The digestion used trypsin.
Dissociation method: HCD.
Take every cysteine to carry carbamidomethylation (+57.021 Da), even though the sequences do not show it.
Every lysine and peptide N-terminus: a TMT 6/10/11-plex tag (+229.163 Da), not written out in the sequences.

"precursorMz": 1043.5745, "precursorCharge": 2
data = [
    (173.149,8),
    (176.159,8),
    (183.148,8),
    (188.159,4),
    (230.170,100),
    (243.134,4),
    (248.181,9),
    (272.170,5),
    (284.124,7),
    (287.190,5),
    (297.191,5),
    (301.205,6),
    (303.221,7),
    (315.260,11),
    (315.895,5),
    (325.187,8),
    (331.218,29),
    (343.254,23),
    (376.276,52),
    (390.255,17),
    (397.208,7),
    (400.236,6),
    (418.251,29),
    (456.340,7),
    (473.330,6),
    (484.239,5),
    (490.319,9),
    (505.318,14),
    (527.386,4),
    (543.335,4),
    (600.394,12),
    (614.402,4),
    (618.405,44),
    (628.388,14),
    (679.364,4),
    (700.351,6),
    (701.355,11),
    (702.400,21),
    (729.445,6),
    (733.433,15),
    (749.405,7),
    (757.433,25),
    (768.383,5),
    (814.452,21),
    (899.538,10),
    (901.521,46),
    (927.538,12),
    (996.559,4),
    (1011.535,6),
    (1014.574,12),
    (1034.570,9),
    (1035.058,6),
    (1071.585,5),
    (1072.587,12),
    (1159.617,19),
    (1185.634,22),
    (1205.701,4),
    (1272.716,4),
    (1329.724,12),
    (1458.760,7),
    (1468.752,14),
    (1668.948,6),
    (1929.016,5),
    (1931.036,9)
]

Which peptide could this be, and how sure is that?
TSPIEGLSGNPADLEK (prob. 0.99)

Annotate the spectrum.
376.276 y1, 505.318 y2, 618.405 y3, 733.433 y4, 901.521 y6, 1072.587 y8, 1159.617 y9, 1329.724 y11, 1458.760 y12, 331.218 b1, 418.251 b2, 628.388 b4, 757.433 b5, 814.452 b6, 927.538 b7, 1014.574 b8, 1071.585 b9, 1185.634 b10, 1468.752 b13, 600.394 y3-H2O, 400.236 b2-H2O, 996.559 b8-H2O, 303.221 a1, 390.255 a2, 899.538 a7, 1034.570 parent-H2O++, 1035.058 parent-NH3++, 243.134 int(IE), 284.124 int(PAD), 397.208 int(PIEG), 230.170 tag ion